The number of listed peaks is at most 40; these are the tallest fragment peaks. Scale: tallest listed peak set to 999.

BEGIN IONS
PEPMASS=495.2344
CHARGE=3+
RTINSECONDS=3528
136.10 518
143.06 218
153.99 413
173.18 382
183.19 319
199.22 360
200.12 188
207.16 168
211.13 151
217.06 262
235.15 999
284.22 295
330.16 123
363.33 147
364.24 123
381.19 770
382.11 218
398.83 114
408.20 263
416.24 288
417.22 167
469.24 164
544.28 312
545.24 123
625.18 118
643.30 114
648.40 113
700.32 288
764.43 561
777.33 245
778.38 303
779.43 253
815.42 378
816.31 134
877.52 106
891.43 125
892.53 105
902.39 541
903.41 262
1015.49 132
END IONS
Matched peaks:
- 235.15: b2
- 381.19: y3
- 902.39: y8
- 136.10: imm. Y
- 815.42: y7
- 544.28: y4
- 284.22: y2
- 700.32: y6
- 408.20: y7^2
- 217.06: b2-H2O
- 903.41: y8 M+1
- 469.24: b4
- 816.31: y7 M+1
- 1015.49: y9
- 545.24: y4 M+1
- 625.18: y11^2
- 643.30: y5
Matches:
1. SM(ox)FSLSN(deam)GVYPHK 99%
Modified residues: oxidation on M2 and deamidation on N7
Elemental formula: C66H98N16O21S
Monoisotopic mass: 1482.6813 Da
Mass error: +0.0 ppm
Matched intensity: 52%
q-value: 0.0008
Protein's organism: Danio rerio
Measured neutral mass: 1482.681 Da

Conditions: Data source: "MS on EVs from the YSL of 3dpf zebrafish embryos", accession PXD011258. In terms of species, the sample is from Danio rerio. Experimental condition: material: extracellular vesicles. Digestion of the proteins employed trypsin. Spectra from LTQ Orbitrap, fragmentation method HCD. Low-resolution MS/MS; allow 0.5 m/z on fragment masses.